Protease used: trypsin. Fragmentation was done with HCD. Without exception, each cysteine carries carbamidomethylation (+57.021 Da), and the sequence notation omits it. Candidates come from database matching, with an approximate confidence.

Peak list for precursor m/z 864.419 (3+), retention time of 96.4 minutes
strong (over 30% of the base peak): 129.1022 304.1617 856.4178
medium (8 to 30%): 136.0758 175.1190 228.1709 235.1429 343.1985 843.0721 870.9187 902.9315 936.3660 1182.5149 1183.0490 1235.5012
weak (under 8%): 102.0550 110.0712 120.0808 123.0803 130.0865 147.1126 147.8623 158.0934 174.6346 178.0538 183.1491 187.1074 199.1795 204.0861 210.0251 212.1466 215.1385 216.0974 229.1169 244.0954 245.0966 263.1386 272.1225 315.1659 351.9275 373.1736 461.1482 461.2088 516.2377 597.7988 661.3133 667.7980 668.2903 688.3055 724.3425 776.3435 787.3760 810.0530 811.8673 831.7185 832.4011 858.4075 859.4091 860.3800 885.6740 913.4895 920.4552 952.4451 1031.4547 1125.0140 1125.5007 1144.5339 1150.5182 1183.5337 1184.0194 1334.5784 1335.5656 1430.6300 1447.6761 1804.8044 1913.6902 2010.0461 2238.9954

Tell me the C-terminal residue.
R = arginine.

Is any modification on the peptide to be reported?
Yes. Reportable: oxidation on M9.

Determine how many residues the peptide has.
Residue count: 22.

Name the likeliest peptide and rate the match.
VKDTEDVPM(+15.99)ILVGNKCDLEDER [almost certain]

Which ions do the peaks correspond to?
102.06 E immonium, 158.09 y1-NH3, 175.12 y1, 228.17 b2, 304.16 y2, 343.20 b3, 461.15 internal DTED, 516.24 b9 2+, 661.31 y5, 667.80 y11 2+, 688.31 b6, 724.34 y12 2+, 776.34 y6, 787.38 b7, 843.07 parent-CH4SO 3+, 858.41 parent-H2O 3+, 902.93 y15 2+, 936.37 y7, 952.45 y16 2+, 1031.45 b9, 1125.01 y19 2+, 1144.53 b10, 1182.51 y20 2+, 1235.50 y10, 1334.58 y11, 1430.63 y12-NH3, 1447.68 y12

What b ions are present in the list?
b2, b3, b6, b7, b9 and b10.

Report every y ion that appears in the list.
y1, y2, y5, y6, y7, y10, y11, y12, y15, y16, y19 and y20.

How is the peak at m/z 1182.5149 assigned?
The peak at m/z 1182.5149 is y20 2+: the last 20 residues (DTEDVPMILVGNKCDLEDER), charge 2+.

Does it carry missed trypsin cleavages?
Missed cleavages: 2; C-terminal to K2 and K15.